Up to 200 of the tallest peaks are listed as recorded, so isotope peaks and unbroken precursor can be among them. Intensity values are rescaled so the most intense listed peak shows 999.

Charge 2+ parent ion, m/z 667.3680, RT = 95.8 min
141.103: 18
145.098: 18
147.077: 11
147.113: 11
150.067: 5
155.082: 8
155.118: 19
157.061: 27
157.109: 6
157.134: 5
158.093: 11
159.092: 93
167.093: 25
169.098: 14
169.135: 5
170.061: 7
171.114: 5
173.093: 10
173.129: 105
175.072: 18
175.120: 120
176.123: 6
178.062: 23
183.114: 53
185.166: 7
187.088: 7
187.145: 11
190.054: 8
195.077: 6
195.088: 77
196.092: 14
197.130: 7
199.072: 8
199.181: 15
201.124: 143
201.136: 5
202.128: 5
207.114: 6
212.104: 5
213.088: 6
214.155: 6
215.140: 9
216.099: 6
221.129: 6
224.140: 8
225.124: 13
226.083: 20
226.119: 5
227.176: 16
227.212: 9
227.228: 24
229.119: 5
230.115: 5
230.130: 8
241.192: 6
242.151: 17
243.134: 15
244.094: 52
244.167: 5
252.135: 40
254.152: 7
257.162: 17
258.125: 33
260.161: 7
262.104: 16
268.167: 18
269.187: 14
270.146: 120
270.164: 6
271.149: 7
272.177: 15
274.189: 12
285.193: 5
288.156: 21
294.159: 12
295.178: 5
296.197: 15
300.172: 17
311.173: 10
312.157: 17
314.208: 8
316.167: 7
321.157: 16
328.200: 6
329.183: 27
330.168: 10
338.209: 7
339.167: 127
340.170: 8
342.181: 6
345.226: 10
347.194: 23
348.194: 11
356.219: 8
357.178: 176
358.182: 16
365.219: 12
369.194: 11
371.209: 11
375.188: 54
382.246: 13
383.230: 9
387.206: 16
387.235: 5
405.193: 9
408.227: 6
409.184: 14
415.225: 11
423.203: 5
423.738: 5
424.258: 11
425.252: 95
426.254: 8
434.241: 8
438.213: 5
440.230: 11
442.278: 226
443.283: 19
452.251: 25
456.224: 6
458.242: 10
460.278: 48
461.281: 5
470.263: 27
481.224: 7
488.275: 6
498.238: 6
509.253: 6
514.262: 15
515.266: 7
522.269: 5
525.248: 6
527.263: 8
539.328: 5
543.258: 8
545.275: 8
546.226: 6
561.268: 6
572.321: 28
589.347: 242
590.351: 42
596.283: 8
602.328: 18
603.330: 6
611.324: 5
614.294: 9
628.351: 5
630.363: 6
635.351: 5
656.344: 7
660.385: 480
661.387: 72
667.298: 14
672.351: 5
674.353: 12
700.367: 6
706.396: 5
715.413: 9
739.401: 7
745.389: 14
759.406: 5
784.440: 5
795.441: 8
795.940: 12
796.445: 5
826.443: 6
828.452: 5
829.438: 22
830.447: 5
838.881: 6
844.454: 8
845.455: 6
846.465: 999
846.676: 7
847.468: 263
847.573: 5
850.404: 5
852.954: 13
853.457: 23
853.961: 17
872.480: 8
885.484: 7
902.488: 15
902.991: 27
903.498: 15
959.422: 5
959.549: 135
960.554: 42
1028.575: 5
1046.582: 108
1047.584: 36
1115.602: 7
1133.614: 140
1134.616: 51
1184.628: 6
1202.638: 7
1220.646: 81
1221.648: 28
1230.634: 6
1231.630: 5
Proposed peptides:
- LSSSIWAFPAVR 0.99
Modifications: none
Formula: C63H96N16O16
Monoisotopic mass: 1332.7190 Da
Mass error: +1.8 ppm
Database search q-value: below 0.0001
Neutral mass: 1332.721 Da
Order not fixed by the main ion series: none
Assigned peaks:
141.103: int(PA-CO)
147.077: int(SS-CO)
157.061: int(SS-H2O)
157.109: y(1)-H2O
158.093: y(1)-NH3
159.092: imm(W)
169.098: int(PA)
171.114: int(AV)
173.129: a(2)
175.072: int(SS)
175.120: y(1)
176.123: y(1) isotope
183.114: b(2)-H2O
201.124: b(2)
202.128: b(2) isotope
230.130: int(WA-CO)
244.094: int(SSS-H2O)
257.162: y(2)-NH3
258.125: int(WA)
260.161: a(3)
262.104: int(SSS)
268.167: int(PAV)
270.146: b(3)-H2O
271.149: b(3)-H2O isotope
272.177: int(IW-CO)
274.189: y(2)
288.156: b(3)
300.172: int(IW)
316.167: int(AFP)
328.200: y(3)-NH3
345.226: y(3)
347.194: a(4)
348.194: a(4) isotope
357.178: b(4)-H2O
358.182: b(4)-H2O isotope
369.194: int(SIW-H2O)
371.209: int(IWA)
375.188: b(4)
387.206: int(SIW)
405.193: int(WAF)
415.225: y(7)-NH3++
423.738: y(7)++
425.252: y(4)-NH3
426.254: y(4)-NH3 isotope
442.278: y(4)
443.283: y(4) isotope
458.242: int(SIWA)
460.278: a(5)
461.281: a(5) isotope
470.263: b(5)-H2O
488.275: b(5)
572.321: y(5)-NH3
589.347: y(5)
590.351: y(5) isotope
656.344: b(6)-H2O
660.385: y(6)
661.387: y(6) isotope
674.353: b(6)
745.389: b(7)
829.438: y(7)-NH3
830.447: y(7)-NH3 isotope
846.465: y(7)
847.468: y(7) isotope
959.549: y(8)
960.554: y(8) isotope
1028.575: y(9)-H2O
1046.582: y(9)
1047.584: y(9) isotope
1115.602: y(10)-H2O
1133.614: y(10)
1134.616: y(10) isotope
1202.638: y(11)-H2O
1220.646: y(11)
1221.648: y(11) isotope

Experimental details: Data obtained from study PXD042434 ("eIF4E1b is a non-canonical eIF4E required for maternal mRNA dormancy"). The material is from Danio rerio. Protein cleavage by trypsin. Spectra were acquired by HCD fragmentation.